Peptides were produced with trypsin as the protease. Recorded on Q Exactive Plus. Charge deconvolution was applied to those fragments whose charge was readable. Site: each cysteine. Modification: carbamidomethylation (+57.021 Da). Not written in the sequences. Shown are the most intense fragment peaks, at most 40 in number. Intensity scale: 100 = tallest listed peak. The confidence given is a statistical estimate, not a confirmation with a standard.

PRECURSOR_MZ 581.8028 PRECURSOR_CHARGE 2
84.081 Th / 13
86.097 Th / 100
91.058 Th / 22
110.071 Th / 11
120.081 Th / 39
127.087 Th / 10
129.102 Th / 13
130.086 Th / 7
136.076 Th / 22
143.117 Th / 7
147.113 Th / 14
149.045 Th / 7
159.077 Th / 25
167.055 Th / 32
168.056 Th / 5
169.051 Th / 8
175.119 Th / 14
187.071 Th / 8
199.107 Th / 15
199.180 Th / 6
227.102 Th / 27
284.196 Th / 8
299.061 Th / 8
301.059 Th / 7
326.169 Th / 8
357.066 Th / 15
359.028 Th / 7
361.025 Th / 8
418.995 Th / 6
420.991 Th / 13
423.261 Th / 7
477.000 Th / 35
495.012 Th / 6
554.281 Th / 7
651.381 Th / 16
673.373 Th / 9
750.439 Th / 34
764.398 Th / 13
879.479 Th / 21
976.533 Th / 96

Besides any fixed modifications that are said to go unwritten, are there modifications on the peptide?
No modifications to list.

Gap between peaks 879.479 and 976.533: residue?
The residue mass of proline (P) is 97.053, which matches the gap of 97.054.

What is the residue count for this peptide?
Number of residues: 10.

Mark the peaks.
- y1, 147.113
- y3, 423.261
- y6, 750.439
- y7, 879.479
- y8, 976.533
- b2, 187.071
- y1-18, 129.102
- y1-17, 130.086
- a2, 159.077
- PE-28 internal, 199.107
- PE internal, 227.102
- PEV internal, 326.169
- PEVLD internal, 554.281
- imm K-17, 84.081
- imm L/I, 86.097
- imm Y, 136.076

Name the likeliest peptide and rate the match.
* DAPEVLDYLK (99%)

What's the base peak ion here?
m/z 86.097: imm L/I, the immonium ion of leucine or isoleucine.

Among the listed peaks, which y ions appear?
y1, y3, y6, y7 and y8.